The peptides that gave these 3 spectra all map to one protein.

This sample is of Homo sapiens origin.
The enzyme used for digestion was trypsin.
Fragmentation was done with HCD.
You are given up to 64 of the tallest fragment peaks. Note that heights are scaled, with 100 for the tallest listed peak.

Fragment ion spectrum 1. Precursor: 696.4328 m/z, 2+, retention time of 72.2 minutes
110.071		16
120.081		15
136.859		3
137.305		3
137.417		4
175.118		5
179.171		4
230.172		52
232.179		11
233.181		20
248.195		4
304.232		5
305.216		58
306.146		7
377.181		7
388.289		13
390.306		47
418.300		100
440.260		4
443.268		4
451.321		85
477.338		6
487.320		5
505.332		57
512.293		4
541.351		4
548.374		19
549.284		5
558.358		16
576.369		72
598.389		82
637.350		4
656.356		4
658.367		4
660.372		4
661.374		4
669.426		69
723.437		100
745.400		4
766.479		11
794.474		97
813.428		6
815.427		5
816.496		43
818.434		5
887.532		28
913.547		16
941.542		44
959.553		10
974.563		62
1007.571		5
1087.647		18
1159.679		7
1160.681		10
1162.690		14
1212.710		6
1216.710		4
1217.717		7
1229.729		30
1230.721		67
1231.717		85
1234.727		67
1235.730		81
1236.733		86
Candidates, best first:
1. (+304.21)-LSAFAFK(+304.21) [99%]
Identified fragments:
b4	723.437
b1	418.300
b5	794.474
y1	451.321
y2	598.389
b3	576.369
y3	669.426
y6	974.563
intact tag	305.216
b2	505.332
a1	390.306
b6	941.542
y4	816.496
y5	887.532
a3	548.374
b3-H2O	558.358
a6	913.547
immonium F	120.081
a5	766.479
int. SAFA	377.181
int. SAF	306.146
a2	477.338
b2-H2O	487.320

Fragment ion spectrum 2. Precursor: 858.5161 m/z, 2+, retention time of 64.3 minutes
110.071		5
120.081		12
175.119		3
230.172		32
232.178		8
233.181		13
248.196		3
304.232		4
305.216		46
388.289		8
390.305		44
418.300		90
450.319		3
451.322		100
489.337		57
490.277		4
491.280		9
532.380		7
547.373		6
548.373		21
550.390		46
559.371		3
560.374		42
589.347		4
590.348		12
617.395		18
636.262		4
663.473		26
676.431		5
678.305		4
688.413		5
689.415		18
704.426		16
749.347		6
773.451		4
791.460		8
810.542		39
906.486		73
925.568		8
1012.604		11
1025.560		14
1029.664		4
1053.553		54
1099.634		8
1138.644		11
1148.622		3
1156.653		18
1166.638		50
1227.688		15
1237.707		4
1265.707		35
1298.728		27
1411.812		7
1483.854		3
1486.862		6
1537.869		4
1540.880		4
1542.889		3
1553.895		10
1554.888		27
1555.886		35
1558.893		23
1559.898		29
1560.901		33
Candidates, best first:
1. (+304.21)-IAAGSSDFLVK(+304.21) [99%]
Identified fragments:
y1	451.322
b1	418.300
b7	906.486
b2	489.337
b8	1053.553
b9	1166.638
intact tag	305.216
y2	550.390
a1	390.305
b3	560.374
y4	810.542
b10	1265.707
y10	1298.728
y3	663.473
b4	617.395
y8	1156.653
b5	704.426
y9	1227.688
a8	1025.560
immonium F	120.081
y8-H2O	1138.644
y6	1012.604
b6	791.460
y5	925.568
y7	1099.634
a3	532.380
a5	676.431
a10	1237.707
b6-H2O	773.451
b9-H2O	1148.622

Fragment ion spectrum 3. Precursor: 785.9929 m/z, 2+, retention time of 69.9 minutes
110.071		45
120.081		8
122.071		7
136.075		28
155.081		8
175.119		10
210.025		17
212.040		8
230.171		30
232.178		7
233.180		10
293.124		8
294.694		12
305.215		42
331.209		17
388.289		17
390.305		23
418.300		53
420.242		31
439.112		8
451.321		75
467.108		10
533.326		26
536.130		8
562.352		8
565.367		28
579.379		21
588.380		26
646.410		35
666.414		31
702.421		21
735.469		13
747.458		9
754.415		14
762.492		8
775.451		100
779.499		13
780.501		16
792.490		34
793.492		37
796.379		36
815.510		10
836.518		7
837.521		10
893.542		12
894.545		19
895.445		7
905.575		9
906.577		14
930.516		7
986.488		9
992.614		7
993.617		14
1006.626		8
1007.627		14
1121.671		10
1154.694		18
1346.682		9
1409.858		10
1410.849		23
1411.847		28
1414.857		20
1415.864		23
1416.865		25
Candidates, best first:
1. (+304.21)-LFTIGGVQK(+304.21) [99%]
Identified fragments:
y1	451.321
b1	418.300
intact tag	305.215
y5	792.490
b3	666.414
b2	565.367
a1	390.305
y2	579.379
b4	779.499
y4	735.469
b6	893.542
y6	905.575
y2-NH3	562.352
immonium F	120.081
y7	1006.626
b5	836.518
b7	992.614

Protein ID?
WD repeat and HMG-box DNA-binding protein 1 (WDHD1, O75717).

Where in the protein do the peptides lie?
IAAGSSDFLVK (109-119), LFTIGGVQK (556-564), LSAFAFK (1121-1127).

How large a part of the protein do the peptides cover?
They cover 2% of the protein, 27 of its 1129 residues.